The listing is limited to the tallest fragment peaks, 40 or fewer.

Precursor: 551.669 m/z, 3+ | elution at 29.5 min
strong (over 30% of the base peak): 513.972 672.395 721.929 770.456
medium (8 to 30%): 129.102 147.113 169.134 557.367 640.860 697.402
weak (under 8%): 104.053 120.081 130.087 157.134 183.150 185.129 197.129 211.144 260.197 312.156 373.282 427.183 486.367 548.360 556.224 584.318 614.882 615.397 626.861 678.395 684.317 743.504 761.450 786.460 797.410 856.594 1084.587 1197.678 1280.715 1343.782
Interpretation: IPVDDEKLKEILLK
Estimated probability: 0.50
Close rivals: LPVDDEKLKEILLK, 0.50
Observed mass: 1651.985 Da
Peaks accounted for for the leading candidate:
- 147.113: y_1
- 260.197: y_2
- 373.282: y_3
- 486.367: y_4
- 743.504: y_6
- 856.594: y_7
- 557.367: y_9^2
- 614.882: y_10^2
- 1343.782: y_11
- 672.395: y_11^2
- 721.929: y_12^2
- 770.456: y_13^2
- 513.972: y_13^3
- 211.144: b_2
- 797.410: b_7
- 584.318: b_10^2
- 1280.715: b_11
- 640.860: b_11^2
- 697.402: b_12^2
- 129.102: y_1-H2O
- 130.087: y_1-NH3
- 548.360: y_9-H2O^2
- 761.450: y_13-H2O^2
- 183.150: a_2
- 169.134: internal PV-CO
- 197.129: internal PV
- 312.156: internal PVD
- 427.183: internal PVDD
- 556.224: internal PVDDE
- 684.317: internal PVDDEK

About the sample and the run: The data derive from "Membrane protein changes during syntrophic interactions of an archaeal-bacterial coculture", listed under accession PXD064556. Species in the dataset: Nitratidesulfovibrio vulgaris str. Hildenborough and Methanococcus maripaludis S2. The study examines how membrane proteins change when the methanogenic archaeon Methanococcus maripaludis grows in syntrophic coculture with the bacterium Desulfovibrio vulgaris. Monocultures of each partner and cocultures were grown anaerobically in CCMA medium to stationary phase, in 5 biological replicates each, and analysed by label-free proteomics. The sample: treatment: monoculture; material: whole cells; medium: CCMA medium, anaerobic, 37 °C; time: stationary phase. The digesting enzyme was trypsin. The peptide ions were fragmented by HCD; the mass spectrometer was Orbitrap Exploris 480.